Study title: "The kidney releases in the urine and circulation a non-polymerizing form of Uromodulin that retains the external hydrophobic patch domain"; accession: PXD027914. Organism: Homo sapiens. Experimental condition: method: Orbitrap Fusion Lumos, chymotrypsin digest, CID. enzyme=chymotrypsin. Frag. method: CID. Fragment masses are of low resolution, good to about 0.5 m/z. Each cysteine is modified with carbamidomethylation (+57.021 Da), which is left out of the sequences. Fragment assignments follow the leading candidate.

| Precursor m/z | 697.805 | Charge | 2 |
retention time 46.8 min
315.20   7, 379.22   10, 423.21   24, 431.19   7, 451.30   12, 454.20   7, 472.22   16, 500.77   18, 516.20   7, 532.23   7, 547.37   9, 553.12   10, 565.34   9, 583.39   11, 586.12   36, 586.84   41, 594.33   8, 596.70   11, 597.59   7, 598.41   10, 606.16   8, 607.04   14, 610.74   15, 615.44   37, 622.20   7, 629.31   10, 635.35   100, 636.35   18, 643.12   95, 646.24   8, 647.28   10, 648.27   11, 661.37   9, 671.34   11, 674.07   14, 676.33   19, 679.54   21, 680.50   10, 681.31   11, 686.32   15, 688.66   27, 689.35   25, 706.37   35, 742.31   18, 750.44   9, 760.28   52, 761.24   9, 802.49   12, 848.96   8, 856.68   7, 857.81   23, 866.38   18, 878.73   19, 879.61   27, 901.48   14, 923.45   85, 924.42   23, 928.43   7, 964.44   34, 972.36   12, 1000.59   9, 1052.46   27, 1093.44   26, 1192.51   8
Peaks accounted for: {"635.35": "y5", "923.45": "y8", "760.28": "b8", "615.44": "b12²⁺", "706.37": "y6", "1052.46": "y9", "423.21": "y3", "924.42": "y8 M+1", "866.38": "y7", "636.35": "y5 M+1", "742.31": "b8-H2O", "472.22": "b5", "972.36": "b10", "583.39": "y10²⁺", "671.34": "b7-H2O", "761.24": "b8 M+1", "454.20": "b5-H2O", "315.20": "a4"}
Candidate: GGDLEGCAPDTRF
Chance of being right: 0.99
Formula: C57H87N17O22S
Monoisotopic mass: 1393.5932 Da
Intensity explained: 41%
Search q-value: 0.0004
Neutral mass: 1393.595 Da
Residues whose order the peaks leave open: G1-D3, P9-D10, T11-R12